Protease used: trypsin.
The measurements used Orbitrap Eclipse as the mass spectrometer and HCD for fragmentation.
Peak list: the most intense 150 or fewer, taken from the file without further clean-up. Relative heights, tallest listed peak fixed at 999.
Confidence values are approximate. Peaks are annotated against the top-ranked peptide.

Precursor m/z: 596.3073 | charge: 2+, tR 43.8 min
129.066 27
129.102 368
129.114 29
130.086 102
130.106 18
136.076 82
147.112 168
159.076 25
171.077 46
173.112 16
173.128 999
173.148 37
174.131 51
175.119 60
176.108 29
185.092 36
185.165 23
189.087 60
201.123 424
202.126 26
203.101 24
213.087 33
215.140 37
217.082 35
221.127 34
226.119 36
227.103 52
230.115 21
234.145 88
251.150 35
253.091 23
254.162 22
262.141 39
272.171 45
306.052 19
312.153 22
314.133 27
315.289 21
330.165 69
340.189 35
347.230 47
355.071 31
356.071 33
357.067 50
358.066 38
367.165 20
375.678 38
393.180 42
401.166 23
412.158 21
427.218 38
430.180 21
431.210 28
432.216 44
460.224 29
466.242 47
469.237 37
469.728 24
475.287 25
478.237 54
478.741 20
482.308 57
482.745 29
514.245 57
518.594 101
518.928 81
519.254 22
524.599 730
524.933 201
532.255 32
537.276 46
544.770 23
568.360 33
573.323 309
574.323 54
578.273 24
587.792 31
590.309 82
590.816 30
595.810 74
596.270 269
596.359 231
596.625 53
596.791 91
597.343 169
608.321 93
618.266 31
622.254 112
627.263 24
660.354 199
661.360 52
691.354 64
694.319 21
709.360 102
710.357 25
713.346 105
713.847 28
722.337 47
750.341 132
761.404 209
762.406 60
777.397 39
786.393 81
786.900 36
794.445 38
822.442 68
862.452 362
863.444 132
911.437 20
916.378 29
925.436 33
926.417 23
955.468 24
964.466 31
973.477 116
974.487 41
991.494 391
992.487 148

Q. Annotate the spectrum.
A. 173.128 [a2], 201.123 [b2], 991.494 [y9], 129.102 [y1-H2O], 862.452 [y8], 573.323 [y5], 761.404 [y7], 660.354 [y6], 147.112 [y1], 973.477 [y9-H2O], 130.086 [y1-NH3], 234.145 [y2], 330.165 [b3], 189.087 [int(TS)], 762.406 [y7 M+1], 514.245 [b5-H2O], 574.323 [y5 M+1], 227.103 [int(PE)], 661.360 [y6 M+1], 174.131 [a2 M+1], 347.230 [y3], 171.077 [int(TS-H2O)], 974.487 [y9-H2O M+1], 427.218 [int(SPEI)], 185.092 [int(SP)], 532.255 [b5], 587.792 [prec-NH3²⁺], 431.210 [b4], 314.133 [int(SPE)], 202.126 [b2 M+1], 203.101 [int(TT)], 312.153 [b3-H2O], 130.106 [y1-H2O M+1]

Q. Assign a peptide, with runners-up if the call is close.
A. {"SLETTSPEISK": "confident"}

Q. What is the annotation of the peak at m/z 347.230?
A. m/z 347.230 is labelled y3, which refers to the last 3 residues (ISK), charge 1+.

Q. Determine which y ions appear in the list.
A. y1, y2, y3, y5, y6, y7, y8 and y9.